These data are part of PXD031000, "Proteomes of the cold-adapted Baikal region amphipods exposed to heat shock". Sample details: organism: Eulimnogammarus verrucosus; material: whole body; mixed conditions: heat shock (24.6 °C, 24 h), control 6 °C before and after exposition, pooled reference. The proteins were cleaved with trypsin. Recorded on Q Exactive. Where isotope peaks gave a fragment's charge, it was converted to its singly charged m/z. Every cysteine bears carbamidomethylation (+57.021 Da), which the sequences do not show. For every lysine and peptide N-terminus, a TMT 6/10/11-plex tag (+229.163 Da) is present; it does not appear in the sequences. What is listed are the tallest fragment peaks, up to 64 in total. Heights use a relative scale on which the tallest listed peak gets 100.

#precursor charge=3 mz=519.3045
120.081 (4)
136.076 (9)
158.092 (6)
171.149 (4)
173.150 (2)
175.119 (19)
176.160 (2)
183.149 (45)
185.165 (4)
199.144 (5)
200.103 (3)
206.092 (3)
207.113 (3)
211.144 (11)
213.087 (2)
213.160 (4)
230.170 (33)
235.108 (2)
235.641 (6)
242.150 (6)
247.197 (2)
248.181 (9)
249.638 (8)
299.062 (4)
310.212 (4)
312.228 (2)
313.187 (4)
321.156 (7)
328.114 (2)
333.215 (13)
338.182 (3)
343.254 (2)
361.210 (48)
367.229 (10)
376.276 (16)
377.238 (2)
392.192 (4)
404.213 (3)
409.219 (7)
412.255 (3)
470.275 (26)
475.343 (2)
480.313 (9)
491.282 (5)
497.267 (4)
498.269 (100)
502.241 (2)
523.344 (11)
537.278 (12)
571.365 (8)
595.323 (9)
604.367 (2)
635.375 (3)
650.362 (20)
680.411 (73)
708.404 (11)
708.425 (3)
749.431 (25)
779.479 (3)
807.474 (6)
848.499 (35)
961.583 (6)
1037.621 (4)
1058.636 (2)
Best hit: MHPVIVIQAYR
Probability correct: 0.40
Other possibilities: MHPVVIIQAYR (confidence 0.35)
These differ by one swap of neighbours.
Interpreted peaks, assuming the first: {"b2": 498.269, "b1": 361.210, "intact tag": 230.170, "a2": 470.275, "y6": 749.431, "y5": 650.362, "y1": 175.119, "a1": 333.215, "y4": 537.278, "Y immonium": 136.076, "b3": 595.323, "b2^2+": 249.638, "y3": 409.219, "y2-17": 321.156, "int. IQ": 242.150, "y8": 961.583, "b5": 807.474, "y1-17": 158.092, "int. VI-28": 185.165, "y3-17": 392.192, "int. PVI": 310.212, "int. IQA": 313.187, "int. VI": 213.160, "a5": 779.479, "y2": 338.182, "int. AY-28": 207.113, "int. QA": 200.103, "int. VIQA": 412.255, "int. VIV": 312.228, "int. AY": 235.108, "y9": 1058.636}